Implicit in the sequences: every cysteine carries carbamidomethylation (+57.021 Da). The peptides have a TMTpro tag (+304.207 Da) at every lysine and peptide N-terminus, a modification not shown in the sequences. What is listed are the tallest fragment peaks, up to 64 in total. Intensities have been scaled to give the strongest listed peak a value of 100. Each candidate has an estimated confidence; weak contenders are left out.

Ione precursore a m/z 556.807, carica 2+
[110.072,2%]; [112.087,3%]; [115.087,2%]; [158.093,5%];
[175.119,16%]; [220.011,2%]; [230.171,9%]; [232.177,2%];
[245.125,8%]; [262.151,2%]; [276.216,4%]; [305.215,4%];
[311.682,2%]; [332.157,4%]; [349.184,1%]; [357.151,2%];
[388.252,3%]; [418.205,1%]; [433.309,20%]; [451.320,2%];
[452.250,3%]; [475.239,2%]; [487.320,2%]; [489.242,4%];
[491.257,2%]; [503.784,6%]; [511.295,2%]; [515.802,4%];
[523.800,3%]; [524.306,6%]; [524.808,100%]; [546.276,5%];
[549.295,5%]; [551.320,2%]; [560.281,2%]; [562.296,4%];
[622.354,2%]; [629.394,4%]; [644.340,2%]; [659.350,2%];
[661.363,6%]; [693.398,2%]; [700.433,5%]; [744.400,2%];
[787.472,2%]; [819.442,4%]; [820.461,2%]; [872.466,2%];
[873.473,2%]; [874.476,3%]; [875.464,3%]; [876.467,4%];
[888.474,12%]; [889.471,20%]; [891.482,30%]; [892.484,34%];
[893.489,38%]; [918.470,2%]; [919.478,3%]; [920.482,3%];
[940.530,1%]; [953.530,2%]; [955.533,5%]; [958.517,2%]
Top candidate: M[Oxidation]VAAASSR
Confidence: highly likely, 90%
Mods: oxidation on M1; Elemental formula: C39[13C]7H82N12[15N]2O15S; Bonds covered: 7 of 7; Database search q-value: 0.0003; Observed mass: 1111.599 Da
Peak annotations:
112.087,imm R-NH3
158.093,y1-NH3+
175.119,y1+
245.125,y2-NH3+
262.151,y2+
305.215,intact tag
332.157,y3-NH3+
349.184,y3+
452.250,b1+
487.320,b2-CH4SO+
491.257,y5+
524.808,precursor-CH4SO++
551.320,b2+
562.296,y6+
622.354,b3+
629.394,b4-CH4SO+
644.340,y7-NH3+
661.363,y7+
693.398,b4+
700.433,b5-CH4SO+
920.482,b7-H2O+

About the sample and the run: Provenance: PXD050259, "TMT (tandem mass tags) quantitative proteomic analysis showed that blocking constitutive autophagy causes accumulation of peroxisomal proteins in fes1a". The material is from Arabidopsis thaliana. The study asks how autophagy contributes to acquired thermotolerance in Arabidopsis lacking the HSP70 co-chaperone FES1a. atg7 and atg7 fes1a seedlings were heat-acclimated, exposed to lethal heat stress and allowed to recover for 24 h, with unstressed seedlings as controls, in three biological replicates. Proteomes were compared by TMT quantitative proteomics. Proteins were proteolysed with trypsin. The mass spectrometer used was Q Exactive HF, with HCD as the fragmentation method.